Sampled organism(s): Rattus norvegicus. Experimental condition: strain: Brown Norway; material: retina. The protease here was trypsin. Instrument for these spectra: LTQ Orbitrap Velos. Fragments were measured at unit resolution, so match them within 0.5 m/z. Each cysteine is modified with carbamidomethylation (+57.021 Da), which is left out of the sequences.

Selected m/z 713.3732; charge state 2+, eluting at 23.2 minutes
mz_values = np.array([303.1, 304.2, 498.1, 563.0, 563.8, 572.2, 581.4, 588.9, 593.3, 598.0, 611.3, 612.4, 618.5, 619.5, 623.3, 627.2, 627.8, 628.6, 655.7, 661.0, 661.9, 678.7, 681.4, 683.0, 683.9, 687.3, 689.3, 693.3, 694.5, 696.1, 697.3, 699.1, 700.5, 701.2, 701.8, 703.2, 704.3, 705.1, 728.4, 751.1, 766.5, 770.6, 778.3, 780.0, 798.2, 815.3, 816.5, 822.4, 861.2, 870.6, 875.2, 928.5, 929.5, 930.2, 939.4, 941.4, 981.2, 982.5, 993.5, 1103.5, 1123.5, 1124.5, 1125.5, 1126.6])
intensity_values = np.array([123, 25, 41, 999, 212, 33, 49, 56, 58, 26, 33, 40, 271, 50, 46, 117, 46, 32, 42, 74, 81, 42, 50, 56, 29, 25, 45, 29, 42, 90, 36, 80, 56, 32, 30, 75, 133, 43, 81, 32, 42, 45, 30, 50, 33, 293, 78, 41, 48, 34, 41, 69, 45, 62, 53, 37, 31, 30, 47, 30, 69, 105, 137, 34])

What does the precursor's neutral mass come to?
Neutral mass = 2 × (m/z − 1.00728) = 1424.732 Da.

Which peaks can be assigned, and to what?
303.1 = y2, 498.1 = b5, 563.0 = y9^2, 581.4 = y4, 593.3 = b6-H2O, 611.3 = b6, 618.5 = y10-H2O^2, 627.2 = y10^2, 704.3 = p-H2O^2, 728.4 = y5, 815.3 = y6, 816.5 = y6+i, 928.5 = y7, 929.5 = y7+i, 1123.5 = b10, 1124.5 = y9

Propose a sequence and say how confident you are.
  ATEPVISFYDKR | 99%

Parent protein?
Adenylate kinase isoenzyme 1 (Ak1, P39069), residues 156 to 167; number of other genes with the same peptide: 1.

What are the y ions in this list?
y2, y4, y5, y6, y7, y9 and y10.